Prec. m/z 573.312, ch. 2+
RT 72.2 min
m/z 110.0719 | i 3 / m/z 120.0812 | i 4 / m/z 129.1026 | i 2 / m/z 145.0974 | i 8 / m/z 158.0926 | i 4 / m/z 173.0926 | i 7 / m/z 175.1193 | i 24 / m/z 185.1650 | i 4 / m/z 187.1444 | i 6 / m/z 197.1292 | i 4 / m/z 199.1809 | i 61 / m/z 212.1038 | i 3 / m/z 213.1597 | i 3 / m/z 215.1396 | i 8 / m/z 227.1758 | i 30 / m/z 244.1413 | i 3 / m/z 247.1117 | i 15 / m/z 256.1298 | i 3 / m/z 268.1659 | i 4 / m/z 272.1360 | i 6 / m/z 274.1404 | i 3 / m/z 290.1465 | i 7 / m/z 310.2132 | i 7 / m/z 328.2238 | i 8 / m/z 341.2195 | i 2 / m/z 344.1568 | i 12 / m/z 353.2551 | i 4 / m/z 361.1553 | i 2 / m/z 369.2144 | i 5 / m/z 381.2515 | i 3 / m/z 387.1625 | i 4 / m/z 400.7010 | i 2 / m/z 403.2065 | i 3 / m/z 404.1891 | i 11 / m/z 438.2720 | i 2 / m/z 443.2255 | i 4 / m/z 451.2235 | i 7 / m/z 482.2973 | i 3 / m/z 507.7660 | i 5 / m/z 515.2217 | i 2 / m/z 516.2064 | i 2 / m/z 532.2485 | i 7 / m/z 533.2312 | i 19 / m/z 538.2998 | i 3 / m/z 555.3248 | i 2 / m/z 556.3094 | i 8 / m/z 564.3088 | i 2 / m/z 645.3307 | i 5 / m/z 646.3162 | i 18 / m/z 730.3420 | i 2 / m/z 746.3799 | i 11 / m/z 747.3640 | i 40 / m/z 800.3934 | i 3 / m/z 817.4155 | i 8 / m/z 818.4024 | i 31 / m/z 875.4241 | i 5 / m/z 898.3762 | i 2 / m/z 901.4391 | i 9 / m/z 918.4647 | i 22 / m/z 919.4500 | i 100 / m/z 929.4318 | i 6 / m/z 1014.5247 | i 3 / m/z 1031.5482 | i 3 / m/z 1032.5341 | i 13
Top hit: ILTATIENN[Deamidated]R
ID confidence: highly likely
Elemental formula: C48H84N14O18
Monoisotopic mass: 1144.6088 Da
Matched intensity: 75%
Backbone bonds with an ion: 9 of 9
Protein: Keratin, type I cytoskeletal 13 (KRT13, P13646)
Protein positions: 166-175
Organism: Homo sapiens
Explained peaks:
m/z 110.0719 | i 3 | label unknown / m/z 120.0812 | i 4 | label unknown / m/z 129.1026 | i 2 | label unknown / m/z 145.0974 | i 8 | label internal TA-CO / m/z 158.0926 | i 4 | label y1-NH3 / m/z 173.0926 | i 7 | label internal TA / m/z 175.1193 | i 24 | label y1 / m/z 185.1650 | i 4 | label unknown / m/z 187.1444 | i 6 | label internal LT-CO / m/z 197.1292 | i 4 | label internal LT-H2O / m/z 199.1809 | i 61 | label a2 / m/z 212.1038 | i 3 | label unknown / m/z 213.1597 | i 3 | label unknown / m/z 215.1396 | i 8 | label internal LT / m/z 227.1758 | i 30 | label b2 / m/z 244.1413 | i 3 | label unknown / m/z 247.1117 | i 15 | label unknown / m/z 256.1298 | i 3 | label internal TAT-H2O / m/z 268.1659 | i 4 | label unknown / m/z 272.1360 | i 6 | label y2-H2O / m/z 274.1404 | i 3 | label internal TAT / m/z 290.1465 | i 7 | label y2 / m/z 310.2132 | i 7 | label b3-H2O / m/z 328.2238 | i 8 | label b3 / m/z 341.2195 | i 2 | label unknown / m/z 344.1568 | i 12 | label unknown / m/z 353.2551 | i 4 | label unknown / m/z 361.1553 | i 2 | label unknown / m/z 369.2144 | i 5 | label unknown / m/z 381.2515 | i 3 | label b4-H2O / m/z 387.1625 | i 4 | label y3-NH3 / m/z 400.7010 | i 2 | label y7-H2O++ / m/z 403.2065 | i 3 | label unknown / m/z 404.1891 | i 11 | label y3 / m/z 438.2720 | i 2 | label unknown / m/z 443.2255 | i 4 | label unknown / m/z 451.2235 | i 7 | label y8-H2O++ / m/z 482.2973 | i 3 | label b5-H2O / m/z 507.7660 | i 5 | label y9-H2O++ / m/z 515.2217 | i 2 | label y4-H2O / m/z 516.2064 | i 2 | label y4-NH3 / m/z 532.2485 | i 7 | label unknown / m/z 533.2312 | i 19 | label y4 / m/z 538.2998 | i 3 | label unknown / m/z 555.3248 | i 2 | label unknown / m/z 556.3094 | i 8 | label unknown / m/z 564.3088 | i 2 | label precursor-H2O++ / m/z 645.3307 | i 5 | label unknown / m/z 646.3162 | i 18 | label y5 / m/z 730.3420 | i 2 | label y6-NH3 / m/z 746.3799 | i 11 | label unknown / m/z 747.3640 | i 40 | label y6 / m/z 800.3934 | i 3 | label y7-H2O / m/z 817.4155 | i 8 | label unknown / m/z 818.4024 | i 31 | label y7 / m/z 875.4241 | i 5 | label unknown / m/z 898.3762 | i 2 | label unknown / m/z 901.4391 | i 9 | label y8-H2O / m/z 918.4647 | i 22 | label unknown / m/z 919.4500 | i 100 | label y8 / m/z 929.4318 | i 6 | label unknown / m/z 1014.5247 | i 3 | label y9-H2O / m/z 1031.5482 | i 3 | label unknown / m/z 1032.5341 | i 13 | label y9

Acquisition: The biological source of the sample is Homo sapiens. The sample: material: stimulated saliva; extract: LysC and trypsin digest; method: nano-LC C18 reversed phase, Q Exactive HF, top12 DDA HCD. Cleaved with trypsin. Fragmentation by HCD.